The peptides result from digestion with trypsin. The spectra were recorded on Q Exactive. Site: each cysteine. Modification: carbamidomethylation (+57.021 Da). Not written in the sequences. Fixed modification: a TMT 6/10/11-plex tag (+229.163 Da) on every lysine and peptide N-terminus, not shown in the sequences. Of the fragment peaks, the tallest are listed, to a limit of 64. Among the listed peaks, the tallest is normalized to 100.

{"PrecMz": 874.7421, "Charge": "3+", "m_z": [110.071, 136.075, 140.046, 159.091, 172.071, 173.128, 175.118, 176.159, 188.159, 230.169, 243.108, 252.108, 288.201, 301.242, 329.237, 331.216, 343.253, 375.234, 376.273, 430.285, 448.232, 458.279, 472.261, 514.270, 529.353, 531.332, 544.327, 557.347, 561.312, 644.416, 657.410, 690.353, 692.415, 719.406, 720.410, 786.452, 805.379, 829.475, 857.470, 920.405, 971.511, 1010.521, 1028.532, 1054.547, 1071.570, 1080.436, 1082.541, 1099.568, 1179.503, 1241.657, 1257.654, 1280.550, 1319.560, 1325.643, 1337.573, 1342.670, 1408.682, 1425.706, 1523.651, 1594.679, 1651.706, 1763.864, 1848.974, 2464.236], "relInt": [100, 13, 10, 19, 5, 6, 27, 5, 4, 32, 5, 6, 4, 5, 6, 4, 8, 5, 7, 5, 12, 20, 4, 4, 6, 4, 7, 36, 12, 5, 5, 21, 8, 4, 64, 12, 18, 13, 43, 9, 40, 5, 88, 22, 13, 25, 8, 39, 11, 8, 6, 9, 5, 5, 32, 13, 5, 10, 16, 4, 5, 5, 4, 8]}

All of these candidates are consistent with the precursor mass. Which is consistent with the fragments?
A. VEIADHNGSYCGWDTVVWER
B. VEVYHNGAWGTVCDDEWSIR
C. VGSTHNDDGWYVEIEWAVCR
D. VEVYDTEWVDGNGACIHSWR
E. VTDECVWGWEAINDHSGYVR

B; VEVYHNGAWGTVCDDEWSIR. How many b and y ions match? 3 for A, 23 for B, 2 for C, 6 for D and 3 for E.

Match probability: 0.99
Peak assignments:
- imm(H), 110.071
- imm(Y), 136.075
- imm(W), 159.091
- int. NG, 172.071
- y1, 175.118
- whole tag, 230.169
- int. NGA, 243.108
- int. HN, 252.108
- y2, 288.201
- a1, 301.242
- b1, 329.237
- y3, 375.234
- a2, 430.285
- b2, 458.279
- a3, 529.353
- b3, 557.347
- y4, 561.312
- y5, 690.353
- a4, 692.415
- b4, 720.410
- y6, 805.379
- a5, 829.475
- b5, 857.470
- y7, 920.405
- b6, 971.511
- b7-H2O, 1010.521
- b7, 1028.532
- a8, 1071.570
- y8, 1080.436
- b8-NH3, 1082.541
- b8, 1099.568
- y9, 1179.503
- y10, 1280.550
- y11-H2O, 1319.560
- b10-NH3, 1325.643
- y11, 1337.573
- b10, 1342.670
- b11-H2O, 1425.706
- y12, 1523.651
- y13, 1594.679
- y14, 1651.706